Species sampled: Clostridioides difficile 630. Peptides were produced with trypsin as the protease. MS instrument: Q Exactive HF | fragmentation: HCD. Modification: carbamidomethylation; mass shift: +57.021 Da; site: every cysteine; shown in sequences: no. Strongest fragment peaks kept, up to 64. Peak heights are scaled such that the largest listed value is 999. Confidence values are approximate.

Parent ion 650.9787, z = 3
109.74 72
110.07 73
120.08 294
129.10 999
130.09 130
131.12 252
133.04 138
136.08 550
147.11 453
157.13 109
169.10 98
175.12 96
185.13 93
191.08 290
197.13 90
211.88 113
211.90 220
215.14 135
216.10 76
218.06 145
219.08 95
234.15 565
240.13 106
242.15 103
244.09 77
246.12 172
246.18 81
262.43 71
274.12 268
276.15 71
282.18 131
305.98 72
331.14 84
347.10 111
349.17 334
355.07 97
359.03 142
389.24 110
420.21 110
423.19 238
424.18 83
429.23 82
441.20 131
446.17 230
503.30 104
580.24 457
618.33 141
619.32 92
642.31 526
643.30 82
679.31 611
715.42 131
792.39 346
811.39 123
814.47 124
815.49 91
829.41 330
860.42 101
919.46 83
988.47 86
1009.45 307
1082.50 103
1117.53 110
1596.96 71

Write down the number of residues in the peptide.
Its length is 17 residues.

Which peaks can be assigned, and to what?
147.11	y(1)+
234.15	y(2)+
349.17	y(3)+
420.21	y(4)+
580.24	y(5)+
679.31	y(6)+
792.39	y(7)+
1009.45	y(9)+
242.15	b(2)+
829.41	b(7)+
129.10	y(1)-H2O+
130.09	y(1)-NH3+
811.39	b(7)-H2O+
331.14	int(IGC)
347.10	int(CAN(deam))
446.17	int(VCAN(deam))
133.04	imm. C(cam)

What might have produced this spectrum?
LQDKNETIGCIVCAN(deam)SK [very high, 99%]

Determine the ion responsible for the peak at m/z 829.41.
The ion observed at m/z 829.41 is b(7)+. It represents the first 7 residues (LQDKNET), charge 1+.

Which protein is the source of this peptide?
Sporulation stage II, protein E (CD630_26850, Q183C1), residues 294 to 310.

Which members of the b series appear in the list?
b2 and b7.